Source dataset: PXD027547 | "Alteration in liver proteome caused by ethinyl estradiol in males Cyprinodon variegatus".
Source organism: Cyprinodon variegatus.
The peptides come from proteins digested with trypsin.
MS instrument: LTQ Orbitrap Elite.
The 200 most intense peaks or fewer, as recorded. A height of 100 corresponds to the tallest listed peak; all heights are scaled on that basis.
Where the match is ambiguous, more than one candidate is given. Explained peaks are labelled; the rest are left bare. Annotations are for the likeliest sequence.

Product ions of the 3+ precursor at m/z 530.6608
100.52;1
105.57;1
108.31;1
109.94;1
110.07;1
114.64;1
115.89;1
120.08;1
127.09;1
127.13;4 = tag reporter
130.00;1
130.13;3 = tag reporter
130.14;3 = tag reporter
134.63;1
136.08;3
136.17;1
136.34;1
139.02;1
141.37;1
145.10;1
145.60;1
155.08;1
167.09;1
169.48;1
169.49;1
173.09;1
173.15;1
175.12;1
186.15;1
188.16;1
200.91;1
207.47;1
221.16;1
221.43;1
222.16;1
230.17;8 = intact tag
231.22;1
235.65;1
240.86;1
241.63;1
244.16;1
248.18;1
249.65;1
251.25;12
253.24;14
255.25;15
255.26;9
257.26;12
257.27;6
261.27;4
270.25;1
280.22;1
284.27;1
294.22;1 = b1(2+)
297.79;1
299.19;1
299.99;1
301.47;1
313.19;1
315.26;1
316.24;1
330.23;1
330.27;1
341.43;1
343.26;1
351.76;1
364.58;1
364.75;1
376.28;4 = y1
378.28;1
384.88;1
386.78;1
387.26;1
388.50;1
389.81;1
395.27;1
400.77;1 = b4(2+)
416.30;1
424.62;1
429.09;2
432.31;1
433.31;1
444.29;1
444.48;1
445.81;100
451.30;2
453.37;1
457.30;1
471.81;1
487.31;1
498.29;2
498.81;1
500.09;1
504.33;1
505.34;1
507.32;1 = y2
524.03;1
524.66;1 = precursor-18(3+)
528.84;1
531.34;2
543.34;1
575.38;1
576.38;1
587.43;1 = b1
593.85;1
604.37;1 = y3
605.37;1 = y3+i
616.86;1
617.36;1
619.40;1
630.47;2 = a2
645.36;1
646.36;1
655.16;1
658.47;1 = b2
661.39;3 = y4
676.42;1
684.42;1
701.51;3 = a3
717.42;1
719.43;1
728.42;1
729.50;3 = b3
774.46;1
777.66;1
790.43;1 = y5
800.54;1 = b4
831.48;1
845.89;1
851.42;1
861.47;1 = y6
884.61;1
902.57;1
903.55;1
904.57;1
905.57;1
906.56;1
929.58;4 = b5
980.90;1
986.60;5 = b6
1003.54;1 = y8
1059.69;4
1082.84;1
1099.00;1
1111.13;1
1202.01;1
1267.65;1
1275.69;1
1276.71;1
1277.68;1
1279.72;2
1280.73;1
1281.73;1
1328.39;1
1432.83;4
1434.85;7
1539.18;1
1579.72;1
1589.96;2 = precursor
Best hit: [+229.1629]-K[+229.1629]AAAEGPMK[+229.1629]
Posterior probability: 90%
Molecular formula: C62[13C]12H127N14[15N]3O18S
Calculated mass: 1588.9579 Da
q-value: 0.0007
Observed mass: 1588.961 Da